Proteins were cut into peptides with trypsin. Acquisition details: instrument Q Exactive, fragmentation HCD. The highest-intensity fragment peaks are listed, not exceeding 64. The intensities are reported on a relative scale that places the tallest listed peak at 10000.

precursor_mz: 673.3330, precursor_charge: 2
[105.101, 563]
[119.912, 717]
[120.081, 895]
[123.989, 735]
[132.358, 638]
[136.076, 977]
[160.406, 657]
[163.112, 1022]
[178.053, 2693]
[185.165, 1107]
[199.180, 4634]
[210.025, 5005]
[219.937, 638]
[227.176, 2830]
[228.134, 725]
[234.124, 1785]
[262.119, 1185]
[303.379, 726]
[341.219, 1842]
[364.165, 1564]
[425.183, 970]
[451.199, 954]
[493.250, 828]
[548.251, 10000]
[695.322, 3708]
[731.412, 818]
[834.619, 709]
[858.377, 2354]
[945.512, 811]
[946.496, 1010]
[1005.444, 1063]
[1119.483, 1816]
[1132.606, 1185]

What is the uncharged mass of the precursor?
M = (m/z − 1.00728) × 2 = 1344.651 Da.

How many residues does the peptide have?
The peptide has 11 residues.

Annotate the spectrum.
364.165 y3+; 451.199 y4+; 548.251 y5+; 695.322 y6+; 858.377 y7+; 1005.444 y8+; 1119.483 y9+; 227.176 b2+; 341.219 b3+; 199.180 a2+; 228.134 int. LN; 234.124 int. NF-CO; 262.119 int. NF; 425.183 int. NFY; 120.081 imm F; 136.076 imm Y

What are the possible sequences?
ILNFYFPSC(cam)GK
Match confidence: 99%